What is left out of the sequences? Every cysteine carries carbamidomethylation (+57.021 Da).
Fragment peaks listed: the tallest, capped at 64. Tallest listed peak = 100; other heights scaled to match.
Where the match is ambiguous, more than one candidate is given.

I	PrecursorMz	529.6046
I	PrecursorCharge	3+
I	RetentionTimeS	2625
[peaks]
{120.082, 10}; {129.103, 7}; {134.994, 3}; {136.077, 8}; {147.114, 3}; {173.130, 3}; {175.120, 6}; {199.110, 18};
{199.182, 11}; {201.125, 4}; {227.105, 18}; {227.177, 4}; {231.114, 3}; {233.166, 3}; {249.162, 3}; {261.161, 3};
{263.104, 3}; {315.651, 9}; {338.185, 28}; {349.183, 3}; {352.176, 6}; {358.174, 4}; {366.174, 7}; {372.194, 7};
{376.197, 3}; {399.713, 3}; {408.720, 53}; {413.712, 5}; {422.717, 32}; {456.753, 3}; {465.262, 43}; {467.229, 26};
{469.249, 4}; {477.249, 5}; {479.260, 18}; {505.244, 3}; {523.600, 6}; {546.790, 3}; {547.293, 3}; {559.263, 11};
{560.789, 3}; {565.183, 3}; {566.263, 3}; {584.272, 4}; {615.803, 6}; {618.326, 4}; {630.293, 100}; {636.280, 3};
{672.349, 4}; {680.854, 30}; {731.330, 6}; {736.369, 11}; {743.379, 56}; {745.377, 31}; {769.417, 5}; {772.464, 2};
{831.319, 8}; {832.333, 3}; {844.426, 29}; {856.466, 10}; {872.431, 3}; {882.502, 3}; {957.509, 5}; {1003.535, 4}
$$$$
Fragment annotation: F immonium (120.082); Y immonium (136.077); y_1 (175.120); a_2 (199.110); internal LI-CO (199.182); b_2 (227.105); internal LI (227.177); internal FL-CO (233.166); internal FL (261.161); internal DF (263.104); y_4 2+ (315.651); y_2 (338.185); internal GGKD (358.174); b_7 2+ (366.174); y_5 2+ (372.194); b_8-H2O 2+ (413.712); b_8 2+ (422.717); y_3 (467.229); b_5 (469.249); b_9 2+ (479.260); precursor-H2O 3+ (523.600); b_10 2+ (560.789); b_6-H2O (566.263); b_6 (584.272); y_4 (630.293); y_11 2+ (680.854); y_12-H2O 2+ (736.369); y_5 (743.379); y_12 2+ (745.377); b_8 (844.426); y_6 (856.466); b_9 (957.509); y_7 (1003.535)
Top candidate: PEGGKDFLIYEYR [99%]
Elemental formula: C74H107N17O22
Precursor error: +9.0 ppm
Explained intensity: 71%
Cleavages seen: 10 of 12
Precursor neutral mass: 1585.792 Da
Residues whose order the peaks leave open: G3-K5

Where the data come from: The material is from Homo sapiens. Digestion enzyme: trypsin. Precursor fragmentation: HCD.